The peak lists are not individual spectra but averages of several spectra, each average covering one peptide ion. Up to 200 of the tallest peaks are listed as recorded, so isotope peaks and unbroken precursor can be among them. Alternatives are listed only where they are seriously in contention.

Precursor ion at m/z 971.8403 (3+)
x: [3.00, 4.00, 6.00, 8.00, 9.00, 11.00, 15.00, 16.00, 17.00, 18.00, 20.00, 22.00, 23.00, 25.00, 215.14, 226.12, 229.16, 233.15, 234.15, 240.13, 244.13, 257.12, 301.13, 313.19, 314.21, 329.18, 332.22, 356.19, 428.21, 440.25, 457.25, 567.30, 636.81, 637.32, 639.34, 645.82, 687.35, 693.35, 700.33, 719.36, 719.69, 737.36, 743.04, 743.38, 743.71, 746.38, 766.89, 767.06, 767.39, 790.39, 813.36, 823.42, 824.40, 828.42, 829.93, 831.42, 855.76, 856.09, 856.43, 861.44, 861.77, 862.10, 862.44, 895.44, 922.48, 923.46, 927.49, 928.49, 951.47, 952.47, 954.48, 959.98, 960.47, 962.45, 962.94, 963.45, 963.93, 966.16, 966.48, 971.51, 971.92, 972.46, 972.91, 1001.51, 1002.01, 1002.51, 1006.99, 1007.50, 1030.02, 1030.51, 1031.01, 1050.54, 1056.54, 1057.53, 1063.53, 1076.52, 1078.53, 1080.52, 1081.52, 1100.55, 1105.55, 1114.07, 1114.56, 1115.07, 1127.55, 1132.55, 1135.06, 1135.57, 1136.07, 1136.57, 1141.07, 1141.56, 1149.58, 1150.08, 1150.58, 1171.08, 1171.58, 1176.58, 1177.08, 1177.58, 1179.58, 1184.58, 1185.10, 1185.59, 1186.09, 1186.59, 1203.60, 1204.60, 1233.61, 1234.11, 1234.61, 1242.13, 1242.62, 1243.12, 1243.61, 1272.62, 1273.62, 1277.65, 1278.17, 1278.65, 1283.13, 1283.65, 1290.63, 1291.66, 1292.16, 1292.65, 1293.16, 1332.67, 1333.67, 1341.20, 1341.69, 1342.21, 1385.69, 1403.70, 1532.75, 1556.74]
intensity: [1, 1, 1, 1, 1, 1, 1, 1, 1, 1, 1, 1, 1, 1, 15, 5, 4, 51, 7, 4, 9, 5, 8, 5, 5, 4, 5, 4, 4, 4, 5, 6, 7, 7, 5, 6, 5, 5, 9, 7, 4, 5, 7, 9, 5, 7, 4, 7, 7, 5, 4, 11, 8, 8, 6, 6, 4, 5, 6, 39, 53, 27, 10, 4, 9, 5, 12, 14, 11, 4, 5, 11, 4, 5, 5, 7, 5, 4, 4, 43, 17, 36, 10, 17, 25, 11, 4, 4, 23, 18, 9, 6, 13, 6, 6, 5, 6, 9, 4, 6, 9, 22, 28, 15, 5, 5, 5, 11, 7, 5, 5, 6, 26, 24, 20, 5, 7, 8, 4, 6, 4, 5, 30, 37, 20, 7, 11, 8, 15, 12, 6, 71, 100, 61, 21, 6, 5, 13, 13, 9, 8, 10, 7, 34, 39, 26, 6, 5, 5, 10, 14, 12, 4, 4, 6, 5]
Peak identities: 233.15 is y_2, 332.22 is y_3, 215.14 is b_2, 329.18 is b_3, 700.33 is b_6, 828.42 is b_7, 927.49 is b_8, 1056.54 is b_9, 1203.60 is b_10, 1290.63 is b_11, 645.82 is b_11^2+, 1403.70 is b_12, 1532.75 is b_13, 766.89 is b_13^2+, 923.46 is b_16^2+, 1001.51 is b_17^2+, 1030.02 is b_18^2+, 1078.53 is b_19^2+, 1114.07 is b_20^2+, 1149.58 is b_21^2+, 1185.10 is b_22^2+, 1242.13 is b_23^2+, 1291.66 is b_24^2+, 1341.20 is b_25^2+, 314.21 is y_3-18, 1341.69 is y_25-17^2+, 1272.62 is b_11-18, 636.81 is b_11-18^2+, 637.32 is b_11-17^2+, 1385.69 is b_12-18, 693.35 is b_12-18^2+, 1105.55 is b_20-17^2+, 1141.07 is b_21-17^2+, 1176.58 is b_22-17^2+, 1233.61 is b_23-17^2+, 1283.13 is b_24-17^2+, 1332.67 is b_25-17^2+, 966.16 is p-17^3+, 226.12 is int. GPA, 240.13 is int. PAA, 257.12 is int. AAN, 313.19 is int. NVV, 356.19 is int. AANV, 428.21 is int. IEQG, 234.15 is y_2 iso1, 767.39 is b_13^2+ iso1, 928.49 is b_8 iso1, 966.48 is p-17^3+ iso1, 1002.01 is b_17^2+ iso1, 1002.51 is b_17^2+ iso2, 1030.51 is b_18^2+ iso1, 1031.01 is b_18^2+ iso2, 1057.53 is b_9 iso1, 1114.56 is b_20^2+ iso1, 1115.07 is b_20^2+ iso2, 1141.56 is b_21-17^2+ iso1, 1150.08 is b_21^2+ iso1, 1150.58 is b_21^2+ iso2, 1177.08 is b_22-17^2+ iso1, 1177.58 is b_22-17^2+ iso2, 1185.59 is b_22^2+ iso1, 1186.09 is b_22^2+ iso2, 1186.59 is b_22^2+ iso3, 1204.60 is b_10 iso1, 1234.11 is b_23-17^2+ iso1, 1234.61 is b_23-17^2+ iso2, 1242.62 is b_23^2+ iso1, 1243.12 is b_23^2+ iso2, 1243.61 is b_23^2+ iso3, 1273.62 is b_11-18 iso1, 1283.65 is b_24-17^2+ iso1, 1292.16 is b_24^2+ iso1, 1292.65 is b_24^2+ iso2, 1293.16 is b_24^2+ iso3, 1342.21 is y_25-17^2+ iso1
Proposed sequence: TLNENQKVEFSIEQGQRGPAAANVVTL (99%)
Modified residues: none; Intensity explained: 64%; Protein match: Cold shock-like protein CspG (cspG, P0A978); Position in protein: 44-70; Stretches of unproven order: T1-L2, E4-Q6, Q14-Q16, T26-L27

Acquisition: Species: Escherichia coli. Fragmentation mode: HCD.